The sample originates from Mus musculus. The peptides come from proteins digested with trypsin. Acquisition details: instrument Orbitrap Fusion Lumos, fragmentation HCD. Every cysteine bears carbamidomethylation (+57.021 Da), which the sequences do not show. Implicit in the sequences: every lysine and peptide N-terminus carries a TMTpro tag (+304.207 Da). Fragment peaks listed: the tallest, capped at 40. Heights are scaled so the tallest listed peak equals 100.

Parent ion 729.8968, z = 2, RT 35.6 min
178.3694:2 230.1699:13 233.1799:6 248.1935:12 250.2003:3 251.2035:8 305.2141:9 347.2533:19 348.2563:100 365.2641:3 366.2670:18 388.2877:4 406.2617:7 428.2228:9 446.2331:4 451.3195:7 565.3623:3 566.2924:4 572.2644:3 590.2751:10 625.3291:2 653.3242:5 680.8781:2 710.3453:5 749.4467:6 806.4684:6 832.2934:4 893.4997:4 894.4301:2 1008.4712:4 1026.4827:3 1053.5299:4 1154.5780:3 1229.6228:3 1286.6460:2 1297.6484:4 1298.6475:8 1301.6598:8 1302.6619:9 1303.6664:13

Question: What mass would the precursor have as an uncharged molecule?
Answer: The neutral mass is 1457.779 Da, from (m/z − 1.00728) × 2.

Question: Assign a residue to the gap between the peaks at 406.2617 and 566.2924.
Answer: Gap of 160.0307 observed, consistent with residue mass 160.0306 for cysteine (C) with carbamidomethylation.

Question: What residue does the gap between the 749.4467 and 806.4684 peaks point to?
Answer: Between the peaks lies a gap of 57.0217, matching glycine (G), for which the residue mass is 57.0215.

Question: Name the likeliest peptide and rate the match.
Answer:
#1 TCSGPSNK - 0.99

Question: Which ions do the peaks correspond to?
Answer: whole tag at 305.21, b1 at 406.26, y1 at 451.32, y2 at 565.36, b2 at 566.29, a3 at 625.33, b3 at 653.32, b4 at 710.35, y4 at 749.45, y5 at 806.47, y6 at 893.50, b6 at 894.43, b7 at 1008.47, y7 at 1053.53

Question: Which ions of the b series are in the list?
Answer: b1, b2, b3, b4, b6 and b7.

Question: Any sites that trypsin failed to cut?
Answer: No.

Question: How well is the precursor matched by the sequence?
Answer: Compared with the calculated m/z (729.8970), the error amounts to -0.2 ppm.

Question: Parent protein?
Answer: Protein disulfide isomerase Creld2 (Creld2, Q9CYA0), residues 203 to 210.